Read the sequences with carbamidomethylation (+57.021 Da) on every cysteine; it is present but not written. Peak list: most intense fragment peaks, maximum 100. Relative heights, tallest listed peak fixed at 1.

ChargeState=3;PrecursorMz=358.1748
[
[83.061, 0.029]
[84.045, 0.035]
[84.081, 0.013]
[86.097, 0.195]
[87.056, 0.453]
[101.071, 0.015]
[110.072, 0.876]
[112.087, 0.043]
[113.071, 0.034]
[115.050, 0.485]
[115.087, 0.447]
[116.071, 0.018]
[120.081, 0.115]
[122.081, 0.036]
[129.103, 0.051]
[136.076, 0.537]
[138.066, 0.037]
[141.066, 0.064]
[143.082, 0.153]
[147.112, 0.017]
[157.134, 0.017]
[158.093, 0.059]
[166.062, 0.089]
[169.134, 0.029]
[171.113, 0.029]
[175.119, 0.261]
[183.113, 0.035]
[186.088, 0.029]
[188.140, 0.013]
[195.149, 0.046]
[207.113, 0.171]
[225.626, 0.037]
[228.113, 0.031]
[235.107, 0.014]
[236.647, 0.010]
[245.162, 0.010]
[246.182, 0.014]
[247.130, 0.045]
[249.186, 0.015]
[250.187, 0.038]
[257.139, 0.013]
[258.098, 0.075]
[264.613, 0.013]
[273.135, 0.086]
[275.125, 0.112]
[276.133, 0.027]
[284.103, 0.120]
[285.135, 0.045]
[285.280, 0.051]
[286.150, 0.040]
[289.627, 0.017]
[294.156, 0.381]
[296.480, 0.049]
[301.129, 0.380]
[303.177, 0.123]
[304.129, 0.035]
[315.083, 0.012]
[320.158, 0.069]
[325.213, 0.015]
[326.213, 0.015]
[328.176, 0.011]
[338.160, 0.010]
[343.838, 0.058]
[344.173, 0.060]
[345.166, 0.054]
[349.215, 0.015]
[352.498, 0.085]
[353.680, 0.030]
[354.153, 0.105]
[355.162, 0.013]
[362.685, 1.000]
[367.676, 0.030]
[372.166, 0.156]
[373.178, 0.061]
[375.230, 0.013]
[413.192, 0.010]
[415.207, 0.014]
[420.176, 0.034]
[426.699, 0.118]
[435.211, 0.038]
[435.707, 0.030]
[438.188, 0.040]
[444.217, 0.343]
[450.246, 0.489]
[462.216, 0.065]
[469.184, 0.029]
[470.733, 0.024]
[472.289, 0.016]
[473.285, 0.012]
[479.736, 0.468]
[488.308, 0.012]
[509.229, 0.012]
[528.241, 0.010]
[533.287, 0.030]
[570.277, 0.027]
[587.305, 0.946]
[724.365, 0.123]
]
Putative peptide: (carb)-AAYHHFQR
Est. probability: 0.99
Other contenders: -
Modifications: carbamylation on the N-terminus | Calculated mass: 1071.4999 Da | Explained intensity: 75% | From protein: Histone deacetylase complex subunit SAP130 (SAP130, Q9H0E3) | Protein positions: 909-916 | Precursor neutral mass: 1071.503 Da | Residues the ladder does not order: none
Ion assignments: y(1) at 175.12; y(2) at 303.18; y(3) at 450.25; y(3)(2+) at 225.63; y(4) at 587.31; y(4)(2+) at 294.16; y(5) at 724.37; y(5)(2+) at 362.69; y(6)(2+) at 444.22; y(6)(3+) at 296.48; y(7)(2+) at 479.74; y(7)(3+) at 320.16; b(1) at 115.05; b(2) at 186.09; y(2)-NH3 at 286.15; y(4)-NH3 at 570.28; y(6)-NH3(2+) at 435.71; a(1) at 87.06; a(2) at 158.09; precursor-NH3(3+) at 352.50; AY-CO internal at 207.11; AY internal at 235.11; HH-CO internal at 247.13; HF-CO internal at 257.14; YH-CO internal at 273.14; HH internal at 275.13; FQ internal at 276.13; HF internal at 285.14; YH internal at 301.13; AYH internal at 372.17; HFQ internal at 413.19; YHH internal at 438.19; AYHH internal at 509.23; Imm-Q-NH3 at 84.05; Imm-Q at 101.07; Imm-H at 110.07; Imm-R-NH3 at 112.09; Imm-F at 120.08; Imm-Y at 136.08

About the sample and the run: Taxon: Homo sapiens. Protein cleavage by trypsin. The fragments were produced by HCD.